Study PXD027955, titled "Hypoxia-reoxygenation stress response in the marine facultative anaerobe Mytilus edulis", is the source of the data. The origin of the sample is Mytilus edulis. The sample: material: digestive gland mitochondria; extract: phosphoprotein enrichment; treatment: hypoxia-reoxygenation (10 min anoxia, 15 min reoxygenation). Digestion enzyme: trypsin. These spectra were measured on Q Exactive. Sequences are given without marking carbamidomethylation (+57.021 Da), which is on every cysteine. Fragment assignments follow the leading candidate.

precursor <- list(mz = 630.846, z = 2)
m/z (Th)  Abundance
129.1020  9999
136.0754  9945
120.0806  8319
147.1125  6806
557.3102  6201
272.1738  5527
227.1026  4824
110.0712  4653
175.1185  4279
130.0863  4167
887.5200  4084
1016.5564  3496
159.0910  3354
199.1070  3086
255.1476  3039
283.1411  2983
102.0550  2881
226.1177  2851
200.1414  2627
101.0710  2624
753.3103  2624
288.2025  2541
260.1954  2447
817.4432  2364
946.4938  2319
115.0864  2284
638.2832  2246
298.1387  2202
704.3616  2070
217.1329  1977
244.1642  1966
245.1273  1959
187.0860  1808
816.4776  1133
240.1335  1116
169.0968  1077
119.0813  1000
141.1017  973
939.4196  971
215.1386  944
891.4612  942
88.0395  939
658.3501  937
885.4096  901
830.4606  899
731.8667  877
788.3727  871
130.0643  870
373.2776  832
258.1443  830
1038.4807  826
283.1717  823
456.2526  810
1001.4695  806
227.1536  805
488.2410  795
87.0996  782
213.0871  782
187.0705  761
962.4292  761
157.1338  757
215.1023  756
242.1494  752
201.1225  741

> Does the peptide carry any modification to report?
Nope.

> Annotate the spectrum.
m/z 88.0395: D immonium
m/z 102.0550: E immonium
m/z 120.0806: F immonium
m/z 129.1020: y1-H2O
m/z 130.0863: y1-NH3
m/z 147.1125: y1
m/z 217.1329: a2
m/z 245.1273: b2
m/z 260.1954: y2
m/z 298.1387: internal PEA
m/z 373.2776: y3
m/z 557.3102: y10^2+
m/z 816.4776: y7
m/z 887.5200: y8
m/z 1016.5564: y9

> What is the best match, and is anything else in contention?
FPEAAEKDILK
Confidence: near certain